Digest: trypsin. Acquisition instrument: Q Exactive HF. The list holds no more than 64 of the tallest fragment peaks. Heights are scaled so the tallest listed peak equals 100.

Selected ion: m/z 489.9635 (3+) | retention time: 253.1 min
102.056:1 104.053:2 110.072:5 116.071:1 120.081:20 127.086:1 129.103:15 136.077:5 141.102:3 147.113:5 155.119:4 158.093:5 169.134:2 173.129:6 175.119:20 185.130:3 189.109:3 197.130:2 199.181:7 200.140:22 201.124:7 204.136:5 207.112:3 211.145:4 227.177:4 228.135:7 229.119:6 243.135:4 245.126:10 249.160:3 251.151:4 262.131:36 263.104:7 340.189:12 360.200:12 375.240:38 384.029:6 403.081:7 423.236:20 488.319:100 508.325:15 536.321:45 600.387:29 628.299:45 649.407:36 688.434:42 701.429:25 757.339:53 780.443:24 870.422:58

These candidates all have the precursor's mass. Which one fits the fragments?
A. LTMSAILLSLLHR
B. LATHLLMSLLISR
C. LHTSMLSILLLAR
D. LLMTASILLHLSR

Option B.

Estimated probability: 99%
Annotated peaks: 104.053 (imm M); 110.072 (imm H); 158.093 (y1-NH3); 173.129 (SL-CO internal); 175.119 (y1); 185.130 (b2); 199.181 (LL-CO internal); 201.124 (SL internal); 227.177 (LL internal); 245.126 (y2-NH3); 251.151 (HL internal); 375.240 (y3); 423.236 (b4); 488.319 (y4); 508.325 (a5); 536.321 (b5); 649.407 (b6); 688.434 (y6); 780.443 (b7)